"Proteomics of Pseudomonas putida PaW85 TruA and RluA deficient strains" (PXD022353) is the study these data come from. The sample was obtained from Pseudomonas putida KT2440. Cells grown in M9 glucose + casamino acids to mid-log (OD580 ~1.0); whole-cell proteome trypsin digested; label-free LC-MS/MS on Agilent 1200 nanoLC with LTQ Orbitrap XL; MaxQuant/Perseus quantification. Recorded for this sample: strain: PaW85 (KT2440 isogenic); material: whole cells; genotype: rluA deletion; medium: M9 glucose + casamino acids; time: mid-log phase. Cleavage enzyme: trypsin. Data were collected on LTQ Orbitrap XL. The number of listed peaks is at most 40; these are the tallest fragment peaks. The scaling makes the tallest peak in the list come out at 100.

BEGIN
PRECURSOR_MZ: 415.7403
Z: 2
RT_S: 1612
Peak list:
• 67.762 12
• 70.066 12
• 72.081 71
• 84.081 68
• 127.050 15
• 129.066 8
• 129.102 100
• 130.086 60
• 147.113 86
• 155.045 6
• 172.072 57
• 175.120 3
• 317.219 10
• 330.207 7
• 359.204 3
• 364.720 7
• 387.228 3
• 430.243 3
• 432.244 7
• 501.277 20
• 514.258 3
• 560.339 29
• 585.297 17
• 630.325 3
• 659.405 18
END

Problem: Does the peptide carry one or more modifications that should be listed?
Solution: No, there is none to report.

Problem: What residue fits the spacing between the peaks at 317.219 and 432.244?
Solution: A residue mass of 115.027, that of aspartate (D), matches the observed gap of 115.025.

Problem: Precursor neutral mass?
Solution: 829.466 Da, which is the difference m/z − 1.00728 multiplied by 2.

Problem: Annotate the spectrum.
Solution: 72.081 -> V immonium | 84.081 -> K-NH3 immonium | 129.102 -> y1-H2O+ | 130.086 -> y1-NH3+ | 147.113 -> y1+ | 155.045 -> b2-NH3+ | 172.072 -> b2+ | 317.219 -> y3+ | 330.207 -> y6++ | 387.228 -> y7++ | 432.244 -> y4+ | 514.258 -> b5+ | 560.339 -> y5+ | 585.297 -> b6+ | 659.405 -> y6+

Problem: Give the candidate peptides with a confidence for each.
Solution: GNVKDAVK
Posterior probability: 0.99
Not ruled out: none

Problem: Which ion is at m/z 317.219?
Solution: Ion y3+ is the peak at m/z 317.219: the last 3 residues (AVK), charge 1+.

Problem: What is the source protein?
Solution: UPF0337 protein PP_4561 (PP_4561, Q88EA5), residues 50 to 57.

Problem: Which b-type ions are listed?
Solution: b2, b5 and b6.

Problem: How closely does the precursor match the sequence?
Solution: The calculated m/z comes out at 415.7402, for an error of +0.3 ppm.